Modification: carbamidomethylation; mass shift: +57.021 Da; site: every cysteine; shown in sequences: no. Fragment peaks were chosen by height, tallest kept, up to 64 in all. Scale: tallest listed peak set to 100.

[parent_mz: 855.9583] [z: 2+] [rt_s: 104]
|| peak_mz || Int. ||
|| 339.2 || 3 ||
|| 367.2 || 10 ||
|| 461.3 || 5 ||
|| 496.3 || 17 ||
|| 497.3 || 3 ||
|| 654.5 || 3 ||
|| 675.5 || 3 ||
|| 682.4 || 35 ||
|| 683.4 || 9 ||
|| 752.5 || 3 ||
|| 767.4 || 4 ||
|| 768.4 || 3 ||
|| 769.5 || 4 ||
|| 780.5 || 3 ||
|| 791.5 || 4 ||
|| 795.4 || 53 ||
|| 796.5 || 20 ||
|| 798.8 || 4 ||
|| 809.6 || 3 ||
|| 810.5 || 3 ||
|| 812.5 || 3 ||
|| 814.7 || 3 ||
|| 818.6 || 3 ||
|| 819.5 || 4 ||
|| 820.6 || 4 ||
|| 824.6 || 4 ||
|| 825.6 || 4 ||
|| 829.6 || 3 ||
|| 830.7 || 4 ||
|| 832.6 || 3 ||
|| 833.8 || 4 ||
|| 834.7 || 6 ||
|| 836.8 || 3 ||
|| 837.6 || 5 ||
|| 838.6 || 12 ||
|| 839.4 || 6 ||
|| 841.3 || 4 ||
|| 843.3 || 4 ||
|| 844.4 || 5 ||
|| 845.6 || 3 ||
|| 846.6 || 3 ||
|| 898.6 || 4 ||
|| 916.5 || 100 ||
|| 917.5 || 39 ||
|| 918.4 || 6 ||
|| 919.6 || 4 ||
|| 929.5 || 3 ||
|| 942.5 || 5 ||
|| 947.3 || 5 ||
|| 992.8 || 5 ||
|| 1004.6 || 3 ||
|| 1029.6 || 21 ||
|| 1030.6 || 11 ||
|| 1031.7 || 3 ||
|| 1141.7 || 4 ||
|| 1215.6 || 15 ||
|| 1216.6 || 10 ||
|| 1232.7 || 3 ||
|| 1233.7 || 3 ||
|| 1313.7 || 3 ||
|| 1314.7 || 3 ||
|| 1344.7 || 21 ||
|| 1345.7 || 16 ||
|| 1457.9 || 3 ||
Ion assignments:
461.3: y4
675.5: y6
819.5: y8
916.5: y9
1029.6: y10
1215.6: y11
1344.7: y12
1457.9: y13
367.2: b3
496.3: b4
682.4: b5
795.4: b6
1232.7: b11-H2O
339.2: a3
767.4: a6
497.3: b4 iso1
683.4: b5 iso1
796.5: b6 iso1
917.5: y9 iso1
1030.6: y10 iso1
1216.6: y11 iso1
1345.7: y12 iso1
Rank 1: [+26.0157]-NLIEWLPGSTIWAGK
Reliability: strong
Precursor mass error: -7.0 ppm; Measured neutral mass: 1709.902 Da; Order not fixed by the main ion series: N1-L2, G8-S9, T10-I11, W12-K15

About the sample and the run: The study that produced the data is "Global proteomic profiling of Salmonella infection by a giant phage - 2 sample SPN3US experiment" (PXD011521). Protease: trypsin. Data were collected on LTQ Orbitrap Velos. Fragment masses are of low resolution, good to about 0.5 m/z.